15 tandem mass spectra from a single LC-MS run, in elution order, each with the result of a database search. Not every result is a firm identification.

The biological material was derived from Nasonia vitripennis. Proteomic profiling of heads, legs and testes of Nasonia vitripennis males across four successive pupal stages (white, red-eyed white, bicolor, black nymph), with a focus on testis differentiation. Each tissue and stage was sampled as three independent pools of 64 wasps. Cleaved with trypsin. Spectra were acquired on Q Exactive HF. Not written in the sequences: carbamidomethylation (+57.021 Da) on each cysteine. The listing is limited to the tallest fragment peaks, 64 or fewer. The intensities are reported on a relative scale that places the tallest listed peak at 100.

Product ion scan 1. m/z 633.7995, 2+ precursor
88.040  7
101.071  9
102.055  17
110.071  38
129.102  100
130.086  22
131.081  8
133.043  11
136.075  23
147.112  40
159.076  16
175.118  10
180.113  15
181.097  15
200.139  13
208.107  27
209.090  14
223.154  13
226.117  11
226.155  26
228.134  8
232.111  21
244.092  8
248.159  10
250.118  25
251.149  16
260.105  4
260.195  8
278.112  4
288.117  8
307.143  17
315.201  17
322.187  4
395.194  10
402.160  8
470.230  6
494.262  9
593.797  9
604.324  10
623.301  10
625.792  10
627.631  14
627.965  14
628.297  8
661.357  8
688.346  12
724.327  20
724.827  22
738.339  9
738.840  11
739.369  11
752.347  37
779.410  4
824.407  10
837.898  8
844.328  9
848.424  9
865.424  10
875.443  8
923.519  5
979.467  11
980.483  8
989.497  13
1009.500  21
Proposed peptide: TGENIEEVM[Oxidation]TK - 99%
Theoretical neutral mass: 1265.5809 Da | Share of listed intensity explained: 35% | Organism: Nasonia vitripennis
Peaks accounted for:
ion	m/z
y1	147.112
y2	248.159
y3	395.194
y4	494.262
y5	623.301
y6	752.347
y7	865.424
y8	979.467
b2	159.076
b3	288.117
b4	402.160
y1-H2O	129.102
y1-NH3	130.086
y6-CH4SO	688.346
a2	131.081
immonium E	102.055

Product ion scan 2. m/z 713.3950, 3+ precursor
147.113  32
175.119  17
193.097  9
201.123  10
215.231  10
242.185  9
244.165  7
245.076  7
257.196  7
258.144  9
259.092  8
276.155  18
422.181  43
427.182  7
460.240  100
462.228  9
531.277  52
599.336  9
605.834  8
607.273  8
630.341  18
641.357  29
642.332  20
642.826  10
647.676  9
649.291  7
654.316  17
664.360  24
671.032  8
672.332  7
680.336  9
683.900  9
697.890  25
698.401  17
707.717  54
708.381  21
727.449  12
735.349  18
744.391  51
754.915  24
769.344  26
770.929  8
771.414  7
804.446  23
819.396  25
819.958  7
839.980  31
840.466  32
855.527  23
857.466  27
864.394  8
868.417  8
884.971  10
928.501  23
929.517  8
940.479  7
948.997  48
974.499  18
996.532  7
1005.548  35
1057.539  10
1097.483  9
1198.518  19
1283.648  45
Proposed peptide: KLEEVKKPEEALNVAPSEK - 99%
Theoretical neutral mass: 2137.1630 Da | Share of listed intensity explained: 63% | Organism: Nasonia vitripennis
Peaks accounted for:
ion	m/z
y1	147.113
y2	276.155
y4	460.240
y5	531.277
y6	630.341
y7	744.391
y8	857.466
y9	928.501
y10	1057.539
y12	1283.648
y12^2	642.332
y15^2	819.958
y17^2	948.997
y18^2	1005.548
b2	242.185
b5	599.336
b6	727.449
b7	855.527
b10^2	605.834
b11^2	641.357
b12^2	697.890
b13^2	754.915
b14^2	804.446
b15^2	839.980
b18^2	996.532
y2-H2O	258.144
y17-NH3^2	940.479
precursor-NH3^3	707.717
internal KK	257.196
internal EE	259.092
internal PEEA	427.182

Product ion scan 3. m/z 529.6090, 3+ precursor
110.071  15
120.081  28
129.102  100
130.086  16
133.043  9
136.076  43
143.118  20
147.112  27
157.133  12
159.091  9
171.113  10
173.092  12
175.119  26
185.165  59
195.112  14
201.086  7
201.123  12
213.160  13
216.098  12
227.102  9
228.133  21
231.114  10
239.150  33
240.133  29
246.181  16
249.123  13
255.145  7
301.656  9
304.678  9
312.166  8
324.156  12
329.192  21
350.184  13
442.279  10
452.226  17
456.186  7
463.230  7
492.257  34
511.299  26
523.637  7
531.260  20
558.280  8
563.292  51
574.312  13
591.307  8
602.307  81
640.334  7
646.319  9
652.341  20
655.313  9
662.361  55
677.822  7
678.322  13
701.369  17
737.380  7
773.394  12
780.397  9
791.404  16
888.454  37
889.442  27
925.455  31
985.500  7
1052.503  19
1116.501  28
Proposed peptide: ARLTCPPEVAYGPR - 99%
Theoretical neutral mass: 1585.8035 Da | Share of listed intensity explained: 40% | Organism: Nasonia vitripennis
Peaks accounted for:
ion	m/z
y1	175.119
y3	329.192
y4	492.257
y5	563.292
y6	662.361
y7	791.404
y8	888.454
y9	985.500
b4	442.279
b5	602.307
b5^2	301.656
b6^2	350.184
b8	925.455
b8^2	463.230
y2-NH3	255.145
y3-NH3	312.166
y7-H2O	773.394
a5	574.312
internal PPE	324.156
immonium C(cam)	133.043
immonium Y	136.076

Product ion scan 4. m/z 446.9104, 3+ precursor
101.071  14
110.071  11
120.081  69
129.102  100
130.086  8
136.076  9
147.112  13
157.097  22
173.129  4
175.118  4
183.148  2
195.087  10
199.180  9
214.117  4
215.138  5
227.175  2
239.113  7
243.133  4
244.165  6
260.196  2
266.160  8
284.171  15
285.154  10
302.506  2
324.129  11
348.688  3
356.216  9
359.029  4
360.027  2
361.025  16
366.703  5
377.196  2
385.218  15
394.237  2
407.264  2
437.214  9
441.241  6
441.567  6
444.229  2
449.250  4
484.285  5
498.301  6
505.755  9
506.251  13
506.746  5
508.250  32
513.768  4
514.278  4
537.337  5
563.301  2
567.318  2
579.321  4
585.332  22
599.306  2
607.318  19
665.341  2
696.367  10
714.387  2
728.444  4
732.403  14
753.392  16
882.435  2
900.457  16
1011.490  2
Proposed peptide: GHEIAVFSLTHK - 99%
Theoretical neutral mass: 1337.7092 Da | Share of listed intensity explained: 61% | Organism: Nasonia vitripennis
Peaks accounted for:
ion	m/z
y1	147.112
y2	284.171
y3	385.218
y4	498.301
y5	585.332
y6	732.403
y6^2	366.703
b2	195.087
b3	324.129
b4	437.214
b5	508.250
b6	607.318
y1-H2O	129.102
y1-NH3	130.086
y2-H2O	266.160
y5-H2O	567.318
y6-H2O	714.387
a6	579.321
internal LT	215.138
internal TH	239.113
internal EI	243.133
immonium H	110.071
immonium F	120.081

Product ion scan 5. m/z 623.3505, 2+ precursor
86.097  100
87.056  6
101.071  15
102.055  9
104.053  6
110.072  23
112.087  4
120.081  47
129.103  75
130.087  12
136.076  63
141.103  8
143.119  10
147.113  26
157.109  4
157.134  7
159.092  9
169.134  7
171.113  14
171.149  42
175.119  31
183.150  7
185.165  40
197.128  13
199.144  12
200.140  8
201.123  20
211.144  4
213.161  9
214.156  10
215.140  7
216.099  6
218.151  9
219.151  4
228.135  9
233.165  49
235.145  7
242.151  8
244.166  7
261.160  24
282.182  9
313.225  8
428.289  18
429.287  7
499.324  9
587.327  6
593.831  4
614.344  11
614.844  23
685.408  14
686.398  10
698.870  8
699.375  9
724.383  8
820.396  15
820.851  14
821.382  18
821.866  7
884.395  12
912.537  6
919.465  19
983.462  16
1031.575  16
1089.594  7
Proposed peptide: RPYLGEIIER - 90%
Theoretical neutral mass: 1244.6877 Da | Share of listed intensity explained: 26% | Organism: Nasonia vitripennis
Peaks accounted for:
ion	m/z
y1	175.119
y9	1089.594
b5	587.327
y1-H2O	157.109
y6-NH3	699.375
precursor-H2O^2	614.344
precursor-NH3^2	614.844
immonium L/I	86.097
immonium E	102.055
immonium R-NH3	112.087
immonium Y	136.076

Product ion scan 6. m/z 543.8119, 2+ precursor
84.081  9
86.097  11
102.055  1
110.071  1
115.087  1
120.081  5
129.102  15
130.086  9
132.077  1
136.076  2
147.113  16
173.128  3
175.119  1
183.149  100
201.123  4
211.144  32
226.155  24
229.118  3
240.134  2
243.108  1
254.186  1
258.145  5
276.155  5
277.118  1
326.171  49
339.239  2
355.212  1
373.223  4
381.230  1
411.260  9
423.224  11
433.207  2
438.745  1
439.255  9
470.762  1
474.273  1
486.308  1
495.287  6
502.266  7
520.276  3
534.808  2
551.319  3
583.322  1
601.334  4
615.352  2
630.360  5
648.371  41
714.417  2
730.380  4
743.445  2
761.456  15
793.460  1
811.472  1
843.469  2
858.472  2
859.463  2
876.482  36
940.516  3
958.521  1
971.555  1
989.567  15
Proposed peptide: SLEQVLIER - 45%; or KIVNEINEK - 10%; or another sequence or form - 45%
Peaks accounted for, assuming the first:
ion	m/z
y1	175.119
b2	201.123
a2	173.128
precursor-H2O^2	534.808
immonium L/I	86.097
immonium E	102.055

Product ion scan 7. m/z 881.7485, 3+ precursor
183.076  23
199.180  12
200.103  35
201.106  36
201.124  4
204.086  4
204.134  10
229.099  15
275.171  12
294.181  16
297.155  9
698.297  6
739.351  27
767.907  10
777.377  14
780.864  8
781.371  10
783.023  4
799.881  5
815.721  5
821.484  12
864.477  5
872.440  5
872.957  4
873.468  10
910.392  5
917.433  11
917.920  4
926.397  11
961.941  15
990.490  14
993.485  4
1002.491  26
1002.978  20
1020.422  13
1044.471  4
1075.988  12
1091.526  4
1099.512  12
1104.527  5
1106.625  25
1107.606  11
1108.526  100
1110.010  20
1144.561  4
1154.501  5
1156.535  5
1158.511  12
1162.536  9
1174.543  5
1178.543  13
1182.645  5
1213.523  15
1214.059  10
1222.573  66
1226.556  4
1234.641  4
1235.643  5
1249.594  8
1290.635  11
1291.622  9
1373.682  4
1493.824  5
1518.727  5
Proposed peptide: AQPMPDGLAEDIDKGDVNPRDDFK - 90%
Theoretical neutral mass: 2642.2282 Da | Share of listed intensity explained: 51% | Organism: Nasonia vitripennis
Peaks accounted for:
ion	m/z
y2	294.181
y6	777.377
y8	990.490
y10	1162.536
y11	1290.635
y13	1518.727
y16^2	917.433
y18^2	1002.491
y20^2	1108.526
y22^2	1222.573
b2	200.103
b3	297.155
y18-H2O^2	993.485
y20-H2O^2	1099.512
y22-NH3^2	1214.059
b2-NH3	183.076
internal PM-CO	201.106
internal PM	229.099

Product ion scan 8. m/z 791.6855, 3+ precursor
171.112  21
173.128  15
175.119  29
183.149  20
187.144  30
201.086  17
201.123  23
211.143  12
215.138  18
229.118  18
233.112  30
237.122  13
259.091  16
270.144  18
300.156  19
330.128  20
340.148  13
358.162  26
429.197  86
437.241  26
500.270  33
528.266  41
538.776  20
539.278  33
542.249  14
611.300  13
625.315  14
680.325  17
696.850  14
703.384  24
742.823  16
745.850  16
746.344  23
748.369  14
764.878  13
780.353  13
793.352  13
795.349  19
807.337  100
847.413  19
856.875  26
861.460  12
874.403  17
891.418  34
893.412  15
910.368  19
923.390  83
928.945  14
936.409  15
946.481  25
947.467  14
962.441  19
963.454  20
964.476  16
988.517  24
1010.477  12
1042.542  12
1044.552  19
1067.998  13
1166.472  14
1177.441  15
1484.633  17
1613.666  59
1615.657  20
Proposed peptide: VAEEVPPLEGGEDDASRMEEVD - 90%
Theoretical neutral mass: 2372.0326 Da | Share of listed intensity explained: 32% | Organism: Nasonia vitripennis
Peaks accounted for:
ion	m/z
y2	233.112
y8	936.409
y10	1166.472
y17^2	923.390
b2	171.112
b3	300.156
b4	429.197
b5	528.266
b6	625.315
b9-H2O	946.481
a5	500.270
internal AEE	330.128
internal EEV-H2O	340.148
internal EEV	358.162
internal PPLE	437.241

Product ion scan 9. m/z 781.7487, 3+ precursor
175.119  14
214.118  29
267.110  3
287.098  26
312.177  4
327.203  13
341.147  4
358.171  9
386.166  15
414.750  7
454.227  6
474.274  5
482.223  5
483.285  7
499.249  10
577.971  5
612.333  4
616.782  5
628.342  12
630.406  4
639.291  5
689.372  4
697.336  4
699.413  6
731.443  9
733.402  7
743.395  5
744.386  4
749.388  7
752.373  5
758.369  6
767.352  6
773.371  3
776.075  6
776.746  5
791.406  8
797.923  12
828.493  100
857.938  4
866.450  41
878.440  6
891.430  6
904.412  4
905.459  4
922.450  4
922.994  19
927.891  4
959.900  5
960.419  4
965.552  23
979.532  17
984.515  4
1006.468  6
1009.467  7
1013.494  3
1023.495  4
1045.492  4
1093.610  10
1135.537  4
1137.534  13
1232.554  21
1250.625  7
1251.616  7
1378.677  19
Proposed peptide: DGNVLLHEMQIQHPTASLIAR - 99%
Theoretical neutral mass: 2342.2165 Da | Share of listed intensity explained: 65% | Organism: Nasonia vitripennis
Peaks accounted for:
ion	m/z
y1	175.119
y7	731.443
y8	828.493
y8^2	414.750
y9	965.552
y9^2	483.285
y10	1093.610
y13^2	733.402
y14^2	797.923
y15^2	866.450
y16^2	922.994
y17^2	979.532
b3	287.098
b4	386.166
b5	499.249
b6	612.333
b7	749.388
b8	878.440
b9	1009.467
b10	1137.534
b11	1250.625
b12	1378.677
b13^2	758.369
y9-H2O^2	474.274
y15-NH3^2	857.938
b5-NH3	482.223
a4	358.171
precursor-NH3^3	776.075
internal HE	267.110
Likely also present: VNIVFNYDM[Oxidation]PEDSDTYLHR/3 at m/z 782.03, with b2 214.118, y2 312.177, b3 327.203, y5 689.372, y7 891.430, y10 1232.554

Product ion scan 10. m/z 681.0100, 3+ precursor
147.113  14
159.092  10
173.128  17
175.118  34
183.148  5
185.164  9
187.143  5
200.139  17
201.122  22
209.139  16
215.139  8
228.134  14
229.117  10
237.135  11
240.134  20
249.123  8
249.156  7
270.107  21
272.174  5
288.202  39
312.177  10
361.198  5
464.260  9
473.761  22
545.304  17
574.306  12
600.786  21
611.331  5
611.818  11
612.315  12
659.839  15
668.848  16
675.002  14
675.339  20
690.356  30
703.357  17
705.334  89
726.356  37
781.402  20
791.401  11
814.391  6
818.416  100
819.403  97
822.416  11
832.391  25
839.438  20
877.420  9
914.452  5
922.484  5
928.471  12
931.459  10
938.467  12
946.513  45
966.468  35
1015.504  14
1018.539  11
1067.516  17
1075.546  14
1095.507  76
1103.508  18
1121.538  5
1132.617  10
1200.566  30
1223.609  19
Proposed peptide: GRLSFEEFEKLCQELR - 99%
Theoretical neutral mass: 2040.0099 Da | Share of listed intensity explained: 62% | Organism: Nasonia vitripennis
Peaks accounted for:
ion	m/z
y1	175.118
y2	288.202
y4	545.304
y5	705.334
y6	818.416
y7	946.513
y7^2	473.761
y8	1075.546
y9^2	611.818
y12^2	814.391
y14^2	914.452
b6	690.356
b7	819.403
b8	966.468
b9	1095.507
b10	1223.609
b10^2	612.315
b11^2	668.848
b14^2	877.420
b11-H2O^2	659.839
a7	791.401
a8	938.467
a9	1067.516
precursor-H2O^3	675.002
precursor-NH3^3	675.339
internal LS-CO	173.128
internal LS	201.122
Likely also present: HVINFDLPGDVEEYVHR/3 at m/z 680.34, with b2 237.135, y2 312.177, b4 464.260, y4 574.306, b5 611.331, y5 703.357, b6 726.356, y6 832.391, b7 839.438, y7 931.459, y9 1103.508, y10 1200.566

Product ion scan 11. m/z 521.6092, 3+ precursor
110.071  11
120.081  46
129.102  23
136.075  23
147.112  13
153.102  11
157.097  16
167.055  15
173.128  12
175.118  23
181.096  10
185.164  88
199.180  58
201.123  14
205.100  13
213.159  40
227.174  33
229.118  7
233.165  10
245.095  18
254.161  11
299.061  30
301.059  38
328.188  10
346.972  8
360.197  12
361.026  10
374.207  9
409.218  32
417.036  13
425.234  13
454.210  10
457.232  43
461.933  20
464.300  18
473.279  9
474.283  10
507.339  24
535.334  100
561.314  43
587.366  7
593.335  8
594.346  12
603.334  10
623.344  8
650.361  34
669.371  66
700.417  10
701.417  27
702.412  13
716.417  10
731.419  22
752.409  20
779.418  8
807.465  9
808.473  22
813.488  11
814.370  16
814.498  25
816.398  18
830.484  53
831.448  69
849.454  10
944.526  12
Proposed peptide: DPRPLAPM[Oxidation]FLSFR - 90%
Theoretical neutral mass: 1561.8075 Da | Share of listed intensity explained: 33% | Organism: Nasonia vitripennis
Peaks accounted for:
ion	m/z
y1	175.118
y3	409.218
y5	669.371
y6	816.398
y7^2	457.232
b6	650.361
b7^2	374.207
y6-CH4SO	752.409
y7-CH4SO	849.454
y7-CH4SO^2	425.234
b5-H2O	561.314
internal PRPL	464.300
internal PRPLA	535.334
immonium F	120.081
Likely also present: VLDIVDELK/2 at m/z 522.30, with y1 147.112, b2 213.159, b3 328.188, y5 603.334, y6 716.417, y7 831.448, y8 944.526

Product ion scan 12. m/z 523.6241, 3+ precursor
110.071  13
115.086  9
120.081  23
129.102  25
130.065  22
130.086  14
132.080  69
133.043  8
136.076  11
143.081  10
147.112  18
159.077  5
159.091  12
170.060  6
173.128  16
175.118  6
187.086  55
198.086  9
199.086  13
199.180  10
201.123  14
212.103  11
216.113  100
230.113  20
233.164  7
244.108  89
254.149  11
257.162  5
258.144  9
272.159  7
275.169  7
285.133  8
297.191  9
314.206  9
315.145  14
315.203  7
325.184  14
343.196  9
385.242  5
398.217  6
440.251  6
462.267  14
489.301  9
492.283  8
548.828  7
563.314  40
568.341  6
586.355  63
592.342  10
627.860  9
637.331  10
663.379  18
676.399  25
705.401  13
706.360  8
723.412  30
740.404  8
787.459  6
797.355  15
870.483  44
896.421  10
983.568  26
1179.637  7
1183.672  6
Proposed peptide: GWAASLLFHPTLQK - 99%
Theoretical neutral mass: 1567.8511 Da | Share of listed intensity explained: 64% | Organism: Nasonia vitripennis
Peaks accounted for:
ion	m/z
y1	147.112
y2	275.169
y4	489.301
y5	586.355
y6	723.412
y7	870.483
y8	983.568
y8^2	492.283
y9^2	548.828
y10	1183.672
y10^2	592.342
y11^2	627.860
y12^2	663.379
b2	244.108
b3	315.145
y1-H2O	129.102
y1-NH3	130.086
y2-H2O	257.162
y2-NH3	258.144
y5-H2O	568.341
y6-H2O	705.401
a2	216.113
internal AA-CO	115.086
internal AA	143.081
internal AS	159.077
internal AAS-H2O	212.103
internal AAS	230.113
internal ASL-H2O	254.149
internal ASL	272.159
internal FH	285.133
internal SLL	314.206
internal TLQ-H2O	325.184
internal TLQ	343.196
internal ASLL	385.242
internal LFH	398.217
internal PTLQ	440.251
immonium H	110.071
immonium F	120.081
immonium W	159.091
Likely also present: SLHDALCVLTSTVR/3 at m/z 524.61, with y1 175.118, b2 201.123, y4 462.267, y5 563.314, b6 637.331, y6 676.399, b7 797.355, b8 896.421

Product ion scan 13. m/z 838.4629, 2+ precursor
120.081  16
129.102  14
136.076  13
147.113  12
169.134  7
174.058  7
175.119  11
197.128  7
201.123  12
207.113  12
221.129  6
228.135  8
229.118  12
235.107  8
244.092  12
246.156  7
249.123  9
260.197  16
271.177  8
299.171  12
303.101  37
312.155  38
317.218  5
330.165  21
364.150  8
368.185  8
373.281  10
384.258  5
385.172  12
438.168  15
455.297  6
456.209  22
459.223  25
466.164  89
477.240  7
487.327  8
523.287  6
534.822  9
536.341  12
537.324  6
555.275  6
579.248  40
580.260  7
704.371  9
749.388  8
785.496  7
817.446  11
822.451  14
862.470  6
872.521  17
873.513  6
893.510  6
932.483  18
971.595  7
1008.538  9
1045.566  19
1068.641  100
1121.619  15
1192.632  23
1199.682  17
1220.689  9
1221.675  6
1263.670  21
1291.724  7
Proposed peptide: DLTFMPVSGQLGIGLK - 90%
Theoretical neutral mass: 1674.9015 Da | Share of listed intensity explained: 38%
Peaks accounted for:
ion	m/z
y1	147.113
y2	260.197
y3	317.218
y5	487.327
y8	785.496
y9	872.521
y10	971.595
y11	1068.641
y11^2	534.822
y12	1199.682
b2	229.118
b3	330.165
b4	477.240
y1-H2O	129.102
b3-H2O	312.155
b4-H2O	459.223
a2	201.123
internal GIG	228.135
internal GQL	299.171
immonium F	120.081

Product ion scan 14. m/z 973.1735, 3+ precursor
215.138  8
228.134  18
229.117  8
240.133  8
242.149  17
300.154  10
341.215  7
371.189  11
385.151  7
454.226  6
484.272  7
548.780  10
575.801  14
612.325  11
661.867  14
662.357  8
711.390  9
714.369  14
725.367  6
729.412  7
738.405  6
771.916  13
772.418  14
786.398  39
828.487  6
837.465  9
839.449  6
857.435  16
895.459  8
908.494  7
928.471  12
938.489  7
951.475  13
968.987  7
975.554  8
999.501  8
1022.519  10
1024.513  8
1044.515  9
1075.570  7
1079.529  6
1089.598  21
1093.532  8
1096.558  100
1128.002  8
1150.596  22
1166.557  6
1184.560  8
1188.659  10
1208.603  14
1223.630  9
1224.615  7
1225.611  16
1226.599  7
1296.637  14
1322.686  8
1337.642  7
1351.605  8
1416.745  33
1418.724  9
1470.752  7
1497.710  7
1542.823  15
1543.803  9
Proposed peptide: LQEITEPIVEAVVEAAEPAAAPEENAVK - 90%
Theoretical neutral mass: 2916.4968 Da | Share of listed intensity explained: 40% | Organism: Nasonia vitripennis
Peaks accounted for:
ion	m/z
y7	786.398
y8	857.435
y9	928.471
y10	999.501
y11	1096.558
y11^2	548.780
y12	1225.611
y13	1296.637
b2	242.149
b3	371.189
b4	484.272
b6	714.369
b11	1223.630
y11-NH3	1079.529
y12-NH3	1208.603
internal PAA	240.133
internal VEA	300.154

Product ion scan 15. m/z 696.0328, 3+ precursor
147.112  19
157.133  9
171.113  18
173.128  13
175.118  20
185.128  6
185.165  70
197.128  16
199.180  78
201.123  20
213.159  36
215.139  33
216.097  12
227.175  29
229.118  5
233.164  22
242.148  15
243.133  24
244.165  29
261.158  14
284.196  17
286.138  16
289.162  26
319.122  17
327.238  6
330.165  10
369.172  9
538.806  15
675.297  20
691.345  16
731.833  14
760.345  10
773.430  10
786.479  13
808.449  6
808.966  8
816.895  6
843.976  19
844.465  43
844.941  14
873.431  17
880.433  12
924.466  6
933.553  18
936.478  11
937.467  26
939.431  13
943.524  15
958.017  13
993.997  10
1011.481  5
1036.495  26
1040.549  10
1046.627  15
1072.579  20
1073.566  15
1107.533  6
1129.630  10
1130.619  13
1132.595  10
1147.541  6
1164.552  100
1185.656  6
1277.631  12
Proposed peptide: VLLEAMDELEVAFSHALAK - 90%
Theoretical neutral mass: 2085.0816 Da | Share of listed intensity explained: 23%
Peaks accounted for:
ion	m/z
y1	147.112
y7	773.430
y8	844.465
y9	943.524
y10	1072.579
y11	1185.656
y17^2	937.467
y18^2	993.997
b2	213.159
y2-NH3	201.123
a2	185.165